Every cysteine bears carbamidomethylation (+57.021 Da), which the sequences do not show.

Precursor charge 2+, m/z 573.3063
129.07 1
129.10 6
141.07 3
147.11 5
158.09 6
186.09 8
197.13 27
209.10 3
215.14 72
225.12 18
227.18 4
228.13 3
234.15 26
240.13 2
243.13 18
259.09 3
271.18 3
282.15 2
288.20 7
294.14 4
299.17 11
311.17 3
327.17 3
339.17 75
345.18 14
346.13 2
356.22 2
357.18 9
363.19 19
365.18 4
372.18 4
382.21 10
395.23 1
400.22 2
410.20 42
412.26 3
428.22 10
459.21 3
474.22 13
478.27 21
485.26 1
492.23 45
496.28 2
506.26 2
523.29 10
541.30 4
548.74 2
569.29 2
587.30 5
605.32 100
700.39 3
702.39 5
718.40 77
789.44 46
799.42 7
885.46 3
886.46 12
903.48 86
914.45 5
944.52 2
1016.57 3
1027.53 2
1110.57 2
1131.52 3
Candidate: ELNALLEESK [99%]
Modified residues: none
Elemental formula: C49H84N12O19
Calculated mass: 1144.5976 Da
Cleavages seen: 9 of 9
Observed mass: 1144.598 Da
Order taken from the database: none
Explained peaks: [(147.11, "y1"), (234.15, "y2"), (363.19, "y3"), (492.23, "y4"), (605.32, "y5"), (718.40, "y6"), (789.44, "y7"), (903.48, "y8"), (1016.57, "y9"), (243.13, "b2"), (357.18, "b3"), (428.22, "b4"), (541.30, "b5"), (129.10, "y1-H2O"), (345.18, "y3-H2O"), (474.22, "y4-H2O"), (587.30, "y5-H2O"), (700.39, "y6-H2O"), (885.46, "y8-H2O"), (886.46, "y8-NH3"), (225.12, "b2-H2O"), (339.17, "b3-H2O"), (410.20, "b4-H2O"), (523.29, "b5-H2O"), (215.14, "a2"), (400.22, "a4"), (158.09, "internal NA-CO"), (186.09, "internal NA"), (227.18, "internal LL"), (228.13, "internal LN"), (259.09, "internal EE"), (299.17, "internal LNA"), (346.13, "internal EES"), (356.22, "internal LLE"), (372.18, "internal LEE"), (412.26, "internal LNAL"), (459.21, "internal LEES"), (485.26, "internal LLEE")]

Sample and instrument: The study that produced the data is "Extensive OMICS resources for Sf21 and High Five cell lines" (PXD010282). Species listed for the study: Spodoptera frugiperda and Trichoplusia ni. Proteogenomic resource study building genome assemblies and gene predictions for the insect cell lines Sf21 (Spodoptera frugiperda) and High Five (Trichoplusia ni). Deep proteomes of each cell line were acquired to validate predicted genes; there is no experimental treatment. Recorded for this sample: strain: High Five; material: cells; extract: tryptic peptides, high pH reversed-phase prefractionated; method: MaxQuant Andromeda peak list, HCD FTMS. Digestion was done with trypsin. Where isotope peaks gave a fragment's charge, it was converted to its singly charged m/z.